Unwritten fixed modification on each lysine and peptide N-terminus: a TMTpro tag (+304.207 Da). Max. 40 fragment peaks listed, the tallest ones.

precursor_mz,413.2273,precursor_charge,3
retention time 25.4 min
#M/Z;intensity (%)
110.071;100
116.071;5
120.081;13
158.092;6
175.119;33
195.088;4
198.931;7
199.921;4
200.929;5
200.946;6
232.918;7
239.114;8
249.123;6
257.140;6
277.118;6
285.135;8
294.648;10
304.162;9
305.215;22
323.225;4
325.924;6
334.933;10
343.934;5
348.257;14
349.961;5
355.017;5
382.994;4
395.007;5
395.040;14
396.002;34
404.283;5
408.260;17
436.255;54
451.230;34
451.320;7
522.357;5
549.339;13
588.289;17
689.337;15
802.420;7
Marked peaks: imm. H at 110.071, b1 at 436.255, y3 at 451.230, y1 at 175.119, cleaved tag at 305.215, y4 at 588.289, a1 at 408.260, y5 at 689.337, b2 at 549.339, imm. F at 120.081, y4(2+) at 294.648, y2 at 304.162, int. HF at 285.135, int. TH at 239.114, y6 at 802.420, int. FE-CO at 249.123, y1-NH3 at 158.092, int. HF-CO at 257.140, int. FE at 277.118
Match: MITHFER
ID confidence: confident, 99%
Modifications: only the fixed ones
Monoisotopic mass: 1236.6610 Da
Mass error: -0.7 ppm
Cleavages seen: 6 of 6
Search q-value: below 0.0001
From protein: Transmembrane protein 87A (TMEM87A, Q8NBN3)
Position in protein: 545-551
Neutral mass: 1236.660 Da

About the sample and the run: The sample was taken from Homo sapiens. Experimental condition: strain: LNCaP; material: nuclear lysate. The peptides result from digestion with trypsin. Acquisition: HCD on Orbitrap Exploris 480.